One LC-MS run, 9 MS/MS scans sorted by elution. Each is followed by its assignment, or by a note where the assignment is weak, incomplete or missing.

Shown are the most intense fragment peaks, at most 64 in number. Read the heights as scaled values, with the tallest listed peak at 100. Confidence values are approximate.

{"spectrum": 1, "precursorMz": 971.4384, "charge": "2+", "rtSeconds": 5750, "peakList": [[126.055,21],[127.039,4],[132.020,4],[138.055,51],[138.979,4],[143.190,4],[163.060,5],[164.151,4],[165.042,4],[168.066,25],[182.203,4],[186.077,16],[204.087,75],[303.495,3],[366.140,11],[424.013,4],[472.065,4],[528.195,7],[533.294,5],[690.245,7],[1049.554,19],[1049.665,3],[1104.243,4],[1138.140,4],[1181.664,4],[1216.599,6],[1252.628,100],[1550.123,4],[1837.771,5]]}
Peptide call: unidentified
Observed mass: 1940.862 Da

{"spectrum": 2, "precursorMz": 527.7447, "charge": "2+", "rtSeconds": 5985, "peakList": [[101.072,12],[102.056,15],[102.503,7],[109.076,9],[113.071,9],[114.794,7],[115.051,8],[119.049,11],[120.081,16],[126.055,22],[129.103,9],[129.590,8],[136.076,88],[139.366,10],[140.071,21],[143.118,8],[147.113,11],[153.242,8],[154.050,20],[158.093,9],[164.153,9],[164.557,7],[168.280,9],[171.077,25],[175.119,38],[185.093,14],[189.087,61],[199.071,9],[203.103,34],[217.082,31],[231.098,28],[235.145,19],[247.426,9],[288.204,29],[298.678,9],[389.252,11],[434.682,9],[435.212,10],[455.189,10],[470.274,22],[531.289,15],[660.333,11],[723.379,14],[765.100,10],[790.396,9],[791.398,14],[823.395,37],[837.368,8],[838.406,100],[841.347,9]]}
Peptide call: unknown
Observed mass: 1053.475 Da

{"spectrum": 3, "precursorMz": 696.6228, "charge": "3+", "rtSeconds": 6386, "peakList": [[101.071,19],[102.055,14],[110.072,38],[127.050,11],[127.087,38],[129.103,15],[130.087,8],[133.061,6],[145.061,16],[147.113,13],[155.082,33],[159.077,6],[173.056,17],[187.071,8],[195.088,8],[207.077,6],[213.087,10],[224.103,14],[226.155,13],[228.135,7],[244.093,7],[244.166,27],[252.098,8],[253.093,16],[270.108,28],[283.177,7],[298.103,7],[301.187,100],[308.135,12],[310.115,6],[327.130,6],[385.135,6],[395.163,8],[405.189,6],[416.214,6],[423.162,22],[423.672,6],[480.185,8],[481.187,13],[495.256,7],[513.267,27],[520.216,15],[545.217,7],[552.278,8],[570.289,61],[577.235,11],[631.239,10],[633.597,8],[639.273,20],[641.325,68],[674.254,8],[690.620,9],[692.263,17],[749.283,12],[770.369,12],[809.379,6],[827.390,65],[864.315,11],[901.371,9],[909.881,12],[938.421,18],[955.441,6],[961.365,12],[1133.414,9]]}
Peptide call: unidentified
Observed mass: 2086.847 Da

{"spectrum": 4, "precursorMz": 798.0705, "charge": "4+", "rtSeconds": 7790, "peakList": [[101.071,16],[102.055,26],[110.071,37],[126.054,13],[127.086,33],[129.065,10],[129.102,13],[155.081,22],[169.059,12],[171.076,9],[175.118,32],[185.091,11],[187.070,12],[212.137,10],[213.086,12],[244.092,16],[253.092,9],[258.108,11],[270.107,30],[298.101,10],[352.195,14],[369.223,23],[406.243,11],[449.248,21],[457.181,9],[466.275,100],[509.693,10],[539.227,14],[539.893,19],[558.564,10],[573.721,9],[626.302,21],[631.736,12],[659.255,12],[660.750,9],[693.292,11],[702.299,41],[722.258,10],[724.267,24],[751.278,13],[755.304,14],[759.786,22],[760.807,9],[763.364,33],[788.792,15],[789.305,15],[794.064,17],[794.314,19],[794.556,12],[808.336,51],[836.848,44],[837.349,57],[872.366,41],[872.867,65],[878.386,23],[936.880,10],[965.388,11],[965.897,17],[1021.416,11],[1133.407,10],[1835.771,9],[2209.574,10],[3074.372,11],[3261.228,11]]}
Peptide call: unidentified
Observed mass: 3188.253 Da

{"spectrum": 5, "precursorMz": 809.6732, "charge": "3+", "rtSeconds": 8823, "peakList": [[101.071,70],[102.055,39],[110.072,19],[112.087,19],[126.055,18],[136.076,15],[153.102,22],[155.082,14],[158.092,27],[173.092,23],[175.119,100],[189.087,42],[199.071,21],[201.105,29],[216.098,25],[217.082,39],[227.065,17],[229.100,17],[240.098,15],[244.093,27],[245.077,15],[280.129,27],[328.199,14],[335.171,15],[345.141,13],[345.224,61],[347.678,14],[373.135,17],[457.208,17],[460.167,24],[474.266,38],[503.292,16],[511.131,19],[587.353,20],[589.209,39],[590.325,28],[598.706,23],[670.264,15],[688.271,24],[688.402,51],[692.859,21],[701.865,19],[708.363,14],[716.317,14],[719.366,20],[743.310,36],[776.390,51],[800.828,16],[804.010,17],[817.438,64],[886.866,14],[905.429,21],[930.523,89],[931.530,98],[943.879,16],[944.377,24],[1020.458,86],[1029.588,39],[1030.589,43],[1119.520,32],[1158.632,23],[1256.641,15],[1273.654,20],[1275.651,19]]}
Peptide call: no peptide assigned
Observed mass: 2425.998 Da
Part of the spectrum fits: SEQDEVLETIEGLR/2 at m/z 809.40, with y(1) 175.119, b(2) 217.082, b(3) 345.141, y(3) 345.224, b(4) 460.167, y(4) 474.266, y(5) 587.353, b(5) 589.209, y(6) 688.402, y(7) 817.438, y(8) 930.523, y(9) 1029.588, y(10) 1158.632

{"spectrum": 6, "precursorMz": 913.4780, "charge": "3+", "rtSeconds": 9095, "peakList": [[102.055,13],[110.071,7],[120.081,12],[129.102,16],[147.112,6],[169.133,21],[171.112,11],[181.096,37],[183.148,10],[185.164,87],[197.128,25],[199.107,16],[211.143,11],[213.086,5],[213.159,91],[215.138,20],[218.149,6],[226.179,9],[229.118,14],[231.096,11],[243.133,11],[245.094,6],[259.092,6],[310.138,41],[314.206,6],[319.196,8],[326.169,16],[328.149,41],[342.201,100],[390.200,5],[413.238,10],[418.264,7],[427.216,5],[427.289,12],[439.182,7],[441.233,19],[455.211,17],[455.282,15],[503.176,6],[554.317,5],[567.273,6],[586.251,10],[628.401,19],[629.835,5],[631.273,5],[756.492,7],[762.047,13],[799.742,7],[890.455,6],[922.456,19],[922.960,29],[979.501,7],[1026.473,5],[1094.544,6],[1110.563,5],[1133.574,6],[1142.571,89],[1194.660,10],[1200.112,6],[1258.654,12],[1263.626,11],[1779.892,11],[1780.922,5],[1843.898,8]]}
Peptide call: IVEIPTEIPVEEMPM[+15.9949]EEKPIVTAK
Probability correct: 90%
Mods: oxidation on M15
Monoisotopic mass: 2737.4170 Da
Observed mass: 2737.412 Da
Peak assignments:
342.201,b(3)
213.159,b(2)
1142.571,y(20)++
185.164,a(2)
328.149,int PTE
310.138,int PTE-H2O
181.096,int PT-H2O
922.960,y(16)++ isotope
197.128,int PV
169.133,int PV-CO
215.138,int EI-CO
628.401,y(6)
922.456,y(16)++
441.233,int EIPT
455.211,int PVEE
326.169,int PVE
199.107,int PT
129.102,y(1)-H2O
455.282,b(4)
229.118,int VE
102.055,Imm-E
427.289,a(4)
1258.654,y(11)
243.133,int EI
231.096,int TE
1263.626,y(22)++
211.143,int IP
171.112,int PT-CO
586.251,int PVEEM
183.148,int IP-CO
1194.660,y(11)-CH4SO
319.196,y(3)
1843.898,y(16)
799.742,y(21)+++
756.492,y(7)
418.264,y(4)
218.149,y(2)
503.176,int PM[+15.9949]EE
259.092,int EE
245.094,int PM[+15.9949]
147.112,y(1)
314.206,a(3)
1133.574,y(20)-H2O++
890.455,y(16)-CH4SO++
629.835,y(11)++
631.273,int PM[+15.9949]EEK
213.086,int TE-H2O

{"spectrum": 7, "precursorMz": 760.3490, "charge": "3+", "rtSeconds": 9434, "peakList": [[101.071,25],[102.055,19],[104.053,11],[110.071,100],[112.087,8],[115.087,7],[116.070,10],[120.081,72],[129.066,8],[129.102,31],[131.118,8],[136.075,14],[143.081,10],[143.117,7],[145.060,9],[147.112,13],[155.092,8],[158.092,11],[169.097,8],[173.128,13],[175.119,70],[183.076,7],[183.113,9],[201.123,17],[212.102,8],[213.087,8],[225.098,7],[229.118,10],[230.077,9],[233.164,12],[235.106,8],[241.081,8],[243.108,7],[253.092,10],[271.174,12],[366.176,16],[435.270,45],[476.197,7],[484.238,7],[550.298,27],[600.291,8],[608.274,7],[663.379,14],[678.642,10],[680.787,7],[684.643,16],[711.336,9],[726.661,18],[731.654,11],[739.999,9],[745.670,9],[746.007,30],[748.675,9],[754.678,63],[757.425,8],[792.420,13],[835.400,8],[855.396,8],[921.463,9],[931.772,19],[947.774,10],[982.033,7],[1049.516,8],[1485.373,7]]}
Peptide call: unknown
Observed mass: 2278.025 Da

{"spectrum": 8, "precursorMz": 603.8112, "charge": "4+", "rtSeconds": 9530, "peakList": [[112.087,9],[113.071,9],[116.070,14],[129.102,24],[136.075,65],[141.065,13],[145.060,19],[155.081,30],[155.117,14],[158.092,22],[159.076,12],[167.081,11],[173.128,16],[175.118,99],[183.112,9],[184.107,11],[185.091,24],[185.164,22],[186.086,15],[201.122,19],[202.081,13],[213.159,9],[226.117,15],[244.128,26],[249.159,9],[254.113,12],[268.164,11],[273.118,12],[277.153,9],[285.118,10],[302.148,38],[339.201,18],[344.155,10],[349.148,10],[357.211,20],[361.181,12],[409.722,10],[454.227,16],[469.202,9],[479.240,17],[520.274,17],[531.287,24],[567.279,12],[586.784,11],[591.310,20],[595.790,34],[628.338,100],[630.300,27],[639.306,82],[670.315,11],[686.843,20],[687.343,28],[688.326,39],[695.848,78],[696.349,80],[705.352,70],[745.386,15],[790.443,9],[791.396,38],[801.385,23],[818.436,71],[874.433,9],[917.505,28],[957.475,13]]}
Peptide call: unidentified
Observed mass: 2411.216 Da

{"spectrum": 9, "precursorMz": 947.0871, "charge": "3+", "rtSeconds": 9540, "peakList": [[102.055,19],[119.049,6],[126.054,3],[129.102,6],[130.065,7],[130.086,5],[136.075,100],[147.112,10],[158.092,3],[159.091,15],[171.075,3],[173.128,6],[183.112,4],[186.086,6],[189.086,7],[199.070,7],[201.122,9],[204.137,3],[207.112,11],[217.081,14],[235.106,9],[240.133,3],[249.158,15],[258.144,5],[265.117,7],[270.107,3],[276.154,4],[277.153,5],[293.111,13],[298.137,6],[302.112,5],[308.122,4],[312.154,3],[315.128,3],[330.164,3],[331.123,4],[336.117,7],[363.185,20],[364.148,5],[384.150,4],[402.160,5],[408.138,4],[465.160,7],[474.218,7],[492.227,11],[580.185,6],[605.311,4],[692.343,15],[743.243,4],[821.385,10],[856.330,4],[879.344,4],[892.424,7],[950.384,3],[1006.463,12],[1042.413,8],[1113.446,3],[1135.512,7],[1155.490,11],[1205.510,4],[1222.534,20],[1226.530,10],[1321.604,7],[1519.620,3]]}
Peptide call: unassigned
Observed mass: 2838.239 Da

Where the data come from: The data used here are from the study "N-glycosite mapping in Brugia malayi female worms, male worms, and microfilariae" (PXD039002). Organism(s): Brugia malayi. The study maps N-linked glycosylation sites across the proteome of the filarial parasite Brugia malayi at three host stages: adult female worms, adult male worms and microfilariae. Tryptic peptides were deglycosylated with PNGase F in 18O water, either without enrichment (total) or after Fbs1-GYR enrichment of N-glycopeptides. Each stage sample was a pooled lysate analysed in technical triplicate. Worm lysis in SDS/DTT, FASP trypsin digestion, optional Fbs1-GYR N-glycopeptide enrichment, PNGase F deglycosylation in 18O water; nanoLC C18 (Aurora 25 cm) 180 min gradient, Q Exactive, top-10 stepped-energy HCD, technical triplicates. Sample conditions: material: whole worms; time: adult male; treatment: PNGase F deglycosylation in 18O water; extract: total tryptic peptides (no enrichment). enzyme=trypsin. Acquisition was done on Q Exactive.